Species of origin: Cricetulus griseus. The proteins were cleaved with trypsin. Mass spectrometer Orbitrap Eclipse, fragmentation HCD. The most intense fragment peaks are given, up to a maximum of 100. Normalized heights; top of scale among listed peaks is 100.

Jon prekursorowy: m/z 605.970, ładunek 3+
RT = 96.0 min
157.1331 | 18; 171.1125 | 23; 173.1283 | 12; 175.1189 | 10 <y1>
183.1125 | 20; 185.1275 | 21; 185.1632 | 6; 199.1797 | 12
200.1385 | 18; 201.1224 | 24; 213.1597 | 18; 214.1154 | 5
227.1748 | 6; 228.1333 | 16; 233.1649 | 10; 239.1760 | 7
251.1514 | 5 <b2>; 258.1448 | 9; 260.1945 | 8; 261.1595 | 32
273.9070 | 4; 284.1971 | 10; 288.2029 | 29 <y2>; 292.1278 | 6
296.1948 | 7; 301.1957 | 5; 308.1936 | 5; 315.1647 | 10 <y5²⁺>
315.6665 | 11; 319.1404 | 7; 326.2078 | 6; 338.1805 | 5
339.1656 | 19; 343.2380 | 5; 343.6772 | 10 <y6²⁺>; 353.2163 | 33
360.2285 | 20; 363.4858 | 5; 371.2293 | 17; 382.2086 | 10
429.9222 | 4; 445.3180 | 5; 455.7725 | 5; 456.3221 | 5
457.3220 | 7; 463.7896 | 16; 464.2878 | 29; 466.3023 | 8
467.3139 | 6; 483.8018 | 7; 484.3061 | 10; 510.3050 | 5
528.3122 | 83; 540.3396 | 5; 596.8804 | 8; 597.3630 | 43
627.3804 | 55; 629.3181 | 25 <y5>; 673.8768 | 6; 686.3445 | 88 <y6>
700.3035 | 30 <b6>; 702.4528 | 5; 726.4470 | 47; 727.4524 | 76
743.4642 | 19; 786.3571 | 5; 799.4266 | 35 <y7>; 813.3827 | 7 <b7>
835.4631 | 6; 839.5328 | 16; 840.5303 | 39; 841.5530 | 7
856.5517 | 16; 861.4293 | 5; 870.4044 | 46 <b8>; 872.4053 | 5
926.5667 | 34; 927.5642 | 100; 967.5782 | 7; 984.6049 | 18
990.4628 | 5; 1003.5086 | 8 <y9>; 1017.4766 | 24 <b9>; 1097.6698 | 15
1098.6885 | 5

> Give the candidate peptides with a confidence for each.
#1 HINYGDLGFLGPEDLR (very strong, 99%)

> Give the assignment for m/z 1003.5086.
Peak at m/z 1003.5086, assigned y9: the last 9 residues (GFLGPEDLR), charge 1+.

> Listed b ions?
b2, b6, b7, b8 and b9.

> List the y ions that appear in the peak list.
y1, y2, y5, y6, y7 and y9.